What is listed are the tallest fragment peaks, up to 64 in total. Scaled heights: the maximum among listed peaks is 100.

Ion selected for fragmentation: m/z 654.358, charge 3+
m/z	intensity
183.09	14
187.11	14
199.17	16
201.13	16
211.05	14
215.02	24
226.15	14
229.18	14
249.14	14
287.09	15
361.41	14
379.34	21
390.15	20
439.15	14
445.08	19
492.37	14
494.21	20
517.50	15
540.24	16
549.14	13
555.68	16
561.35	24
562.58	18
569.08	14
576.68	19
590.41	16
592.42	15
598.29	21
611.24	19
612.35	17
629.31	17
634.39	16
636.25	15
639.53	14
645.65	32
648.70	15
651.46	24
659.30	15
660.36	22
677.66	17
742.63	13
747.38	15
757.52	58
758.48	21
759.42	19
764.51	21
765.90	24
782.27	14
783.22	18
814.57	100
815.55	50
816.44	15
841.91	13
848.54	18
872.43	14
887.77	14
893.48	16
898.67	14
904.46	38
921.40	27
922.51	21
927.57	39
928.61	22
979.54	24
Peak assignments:
  561.35 y5
  660.36 y6 +V
  757.52 y7 +P
  379.34 y7++
  814.57 y8 +G
  927.57 y9 +I
  445.08 b4
  629.31 b6 +LA
  921.40 b8 +YE
  651.46 b12++
  540.24 b5-H2O
  611.24 b6-H2O
  904.46 b8-NH3
  758.48 y7 iso1
  815.55 y8 iso1
  922.51 b8 iso1
  928.61 y9 iso1
Sequence: NDNTLAYEIIGPVTVTLK, probability 99%
Modifications: none
Elemental formula: C88H145N21O29
Theoretical neutral mass: 1960.0517 Da
Bonds covered: 8 of 17
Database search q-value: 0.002
Residues the ladder does not order: N1-T4, L5-A6, Y7-E8, T14-K18

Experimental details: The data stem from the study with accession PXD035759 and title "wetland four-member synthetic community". Experimental condition: organism: Ruminiclostridium cellulolyticum + Desulfovibrio vulgaris + Methanospirillum hungatei + Methanosaeta concilii; strain: H10 + Hildenborough + JF-1 + GP6; material: cells (quad-culture cell pellet); medium: modified VM medium with 10 g/L cellulose. Protease: trypsin. Run on LTQ Orbitrap Elite, fragmented with HCD. Fragments were measured at unit resolution, so match them within 0.5 m/z.